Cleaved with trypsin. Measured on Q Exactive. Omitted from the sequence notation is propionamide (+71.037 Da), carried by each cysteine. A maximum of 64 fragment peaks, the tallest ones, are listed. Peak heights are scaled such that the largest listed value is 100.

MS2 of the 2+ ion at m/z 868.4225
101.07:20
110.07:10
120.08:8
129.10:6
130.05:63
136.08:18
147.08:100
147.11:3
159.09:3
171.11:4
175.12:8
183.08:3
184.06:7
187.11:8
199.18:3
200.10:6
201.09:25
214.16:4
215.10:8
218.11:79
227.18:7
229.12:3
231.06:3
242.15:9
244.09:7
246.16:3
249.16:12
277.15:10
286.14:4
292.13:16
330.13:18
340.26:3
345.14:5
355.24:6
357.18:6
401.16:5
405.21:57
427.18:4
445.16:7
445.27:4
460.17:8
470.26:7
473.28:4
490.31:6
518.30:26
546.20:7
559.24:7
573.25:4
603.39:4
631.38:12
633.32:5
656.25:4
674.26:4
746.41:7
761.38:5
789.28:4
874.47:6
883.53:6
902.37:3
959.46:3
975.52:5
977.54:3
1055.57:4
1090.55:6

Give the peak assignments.
147.08 y1 +Q; 218.11 y2 +A; 277.15 b2 +IY; 405.21 b3 +Q; 518.30 b4 +L; 631.38 b5 +L; 746.41 b6 +D; 874.47 b7 +Q; 975.52 b8 +T; 1090.55 b9 +D; 130.05 y1-NH3; 200.10 y2-H2O; 201.09 y2-NH3; 249.16 a2; 490.31 a4; 603.39 a5; 171.11 internal VA; 187.11 internal DV-CO; 199.18 internal LL-CO; 214.16 internal QL-CO; 215.10 internal DV; 227.18 internal LL; 229.12 internal LD; 231.06 internal DD; 242.15 internal QL; 244.09 internal DQ; 286.14 internal DVA; 292.13 internal YQ; 330.13 internal DVD; 345.14 internal DQT; 355.24 internal QLL; 357.18 internal LDQ; 445.16 internal DVDD; 460.17 internal DQTD; 470.26 internal QLLD; 101.07 imm(Q); 136.08 imm(Y)

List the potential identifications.
IYQLLDQTDVDDVAQ [high]

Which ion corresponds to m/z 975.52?
m/z: 975.52 | Ion: b8 | Description: the first 8 residues (IYQLLDQT), charge 1+